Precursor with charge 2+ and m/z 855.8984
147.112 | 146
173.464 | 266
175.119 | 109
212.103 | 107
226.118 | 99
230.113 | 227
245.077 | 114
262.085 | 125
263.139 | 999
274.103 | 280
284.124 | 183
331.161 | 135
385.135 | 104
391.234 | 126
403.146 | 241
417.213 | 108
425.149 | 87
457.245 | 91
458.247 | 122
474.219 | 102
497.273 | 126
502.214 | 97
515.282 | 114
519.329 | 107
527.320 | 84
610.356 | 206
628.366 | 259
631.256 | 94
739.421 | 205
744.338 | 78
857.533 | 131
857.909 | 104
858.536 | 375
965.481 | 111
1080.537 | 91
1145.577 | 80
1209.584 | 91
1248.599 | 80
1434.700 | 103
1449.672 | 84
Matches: {"TGDEVELM(+15.99)ADDKKPF": 0.99}
Cleavages seen: 8 of 14; Measured neutral mass: 1709.782 Da; Peptide ends: one end was not made by the enzyme; Stretches of unproven order: T1-D3, M8-D11, P14-F15
Ion assignments:
mz,ion
263.139,y2
274.103,b3
385.135,b4-H2O
391.234,y3
403.146,b4
474.219,a5
502.214,b5
519.329,y4
631.256,b6
744.338,b7
1080.537,y9
1145.577,y10-CH4SO
1209.584,y10

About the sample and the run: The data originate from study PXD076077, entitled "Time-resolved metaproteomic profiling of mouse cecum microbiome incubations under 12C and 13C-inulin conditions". Proteins were cut into peptides with trypsin. Acquired on Orbitrap Fusion with HCD.